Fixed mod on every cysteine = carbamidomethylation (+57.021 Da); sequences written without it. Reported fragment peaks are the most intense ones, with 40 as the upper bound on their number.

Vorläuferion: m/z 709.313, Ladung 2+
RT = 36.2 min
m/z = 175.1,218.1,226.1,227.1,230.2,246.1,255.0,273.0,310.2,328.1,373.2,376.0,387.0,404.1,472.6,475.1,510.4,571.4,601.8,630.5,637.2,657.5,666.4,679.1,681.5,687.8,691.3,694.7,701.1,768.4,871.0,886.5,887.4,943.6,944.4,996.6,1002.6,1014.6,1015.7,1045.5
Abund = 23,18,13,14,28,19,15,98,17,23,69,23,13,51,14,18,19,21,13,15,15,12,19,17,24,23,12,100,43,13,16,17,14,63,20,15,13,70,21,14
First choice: [Carbamyl]-DNMAGTQFHPEK, probability 85% / anything else, probability 15%
Mods: carbamylation on the N-terminus
Calculated mass: 1416.6092 Da
Share of listed intensity explained: 49%
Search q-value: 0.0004
Source protein: Imidazole glycerol phosphate synthase subunit HisH (hisH, A0A2N9ARJ9)
Position in protein: 359-370
Precursor neutral mass: 1416.611 Da
Residues the ladder does not order: T6-Q7, P10-K12
Annotated peaks: 273.0 (b2), 373.2 (y3), 376.0 (a3), 404.1 (b3), 475.1 (b4), 510.4 (y4), 630.5 (y11^2+), 657.5 (y5), 768.4 (y6-17), 886.5 (y7), 943.6 (y8), 944.4 (y8 13C), 1014.6 (y9), 1015.7 (y9 13C), 1045.5 (b9)

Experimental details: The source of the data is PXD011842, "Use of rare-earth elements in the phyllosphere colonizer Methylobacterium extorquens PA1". Source species: Methylorubrum extorquens PA1. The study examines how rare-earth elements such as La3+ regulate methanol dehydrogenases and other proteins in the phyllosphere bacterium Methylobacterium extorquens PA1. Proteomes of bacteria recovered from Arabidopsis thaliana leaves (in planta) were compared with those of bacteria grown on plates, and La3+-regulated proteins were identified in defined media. Sample conditions: strain: PA1; material: bacterial cells. The protease used was trypsin. Mass spectrometer: Orbitrap Fusion. Fragmentation method: HCD. Fragments were measured at unit resolution, so match them within 0.5 m/z.